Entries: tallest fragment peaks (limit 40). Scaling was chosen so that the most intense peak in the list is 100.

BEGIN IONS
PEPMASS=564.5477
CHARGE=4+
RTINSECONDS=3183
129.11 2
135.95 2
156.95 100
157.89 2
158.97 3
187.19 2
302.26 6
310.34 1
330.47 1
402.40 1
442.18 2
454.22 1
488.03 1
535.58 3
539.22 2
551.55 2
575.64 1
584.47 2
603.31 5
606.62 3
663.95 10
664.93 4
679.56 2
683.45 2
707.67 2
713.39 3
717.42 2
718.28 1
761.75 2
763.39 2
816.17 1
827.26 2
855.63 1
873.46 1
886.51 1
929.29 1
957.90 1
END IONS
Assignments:
603.31  y5
302.26  y5++
717.42  y6 +N
535.58  b10++
606.62  b12++ +AA
663.95  b13++ +D
713.39  b14++ +V
156.95  y1-H2O
Best match: KEAGTKEEPVAADVINPM[+15.9949]ALR (0.90)
Mods: oxidation on M18
Theoretical neutral mass: 2254.1627 Da
Mass error: -0.5 ppm
Share of listed intensity explained: 73%
Cleavages seen: 6 of 20
Protein match: U4/U6.U5 tri-snRNP-associated protein 1 (Sart1, Q9Z315)
Location: 142-162

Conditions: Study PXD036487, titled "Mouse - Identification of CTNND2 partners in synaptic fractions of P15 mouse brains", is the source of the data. The specimen is from Mus musculus. Conditions of this sample: strain: Swiss; material: brain synaptic membrane fraction; time: postnatal day 15. Proteolytic enzyme: trypsin. The peptide ions were fragmented by HCD; the mass spectrometer was Orbitrap Fusion. Fragment masses are of low resolution, good to about 0.5 m/z.